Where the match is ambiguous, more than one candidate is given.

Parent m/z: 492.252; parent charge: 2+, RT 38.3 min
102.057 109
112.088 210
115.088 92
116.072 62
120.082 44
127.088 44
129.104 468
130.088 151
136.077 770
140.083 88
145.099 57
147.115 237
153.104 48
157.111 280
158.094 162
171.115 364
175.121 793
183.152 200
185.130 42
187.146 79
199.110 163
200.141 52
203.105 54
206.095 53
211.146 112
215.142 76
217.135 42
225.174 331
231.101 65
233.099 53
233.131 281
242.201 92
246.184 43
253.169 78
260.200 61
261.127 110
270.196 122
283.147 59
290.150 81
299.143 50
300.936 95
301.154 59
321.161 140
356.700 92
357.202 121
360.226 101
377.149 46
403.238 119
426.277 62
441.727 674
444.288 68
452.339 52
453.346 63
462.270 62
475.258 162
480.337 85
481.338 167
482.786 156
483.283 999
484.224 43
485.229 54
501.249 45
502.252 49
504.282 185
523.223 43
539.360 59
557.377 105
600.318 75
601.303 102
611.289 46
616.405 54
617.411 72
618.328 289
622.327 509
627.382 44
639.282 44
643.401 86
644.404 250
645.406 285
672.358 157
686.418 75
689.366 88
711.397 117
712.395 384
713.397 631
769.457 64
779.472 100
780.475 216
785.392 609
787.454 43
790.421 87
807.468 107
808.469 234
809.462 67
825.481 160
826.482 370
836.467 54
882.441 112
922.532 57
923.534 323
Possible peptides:
1) TPYFDNVK, 99%
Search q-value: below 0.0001
Precursor neutral mass: 982.489 Da
Residues whose order the peaks leave open: none
Fragment annotation: 120.082 immonium F, 129.104 y1-H2O+, 130.088 y1-NH3+, 136.077 immonium Y, 147.115 y1+, 171.115 a2+, 199.110 b2+, 246.184 y2+, 360.226 y3+, 377.149 internal FDN, 441.727 y7++, 475.258 y4+, 523.223 internal PYFD, 622.327 y5+, 785.392 y6+, 882.441 y7+

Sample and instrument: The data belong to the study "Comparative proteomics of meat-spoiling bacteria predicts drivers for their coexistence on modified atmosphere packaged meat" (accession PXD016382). Recorded for this sample: material: bacterial cells; medium: meat simulation medium; time: exponential growth phase. The digestion used trypsin. Fragmentation: HCD; instrument: Q Exactive HF-X.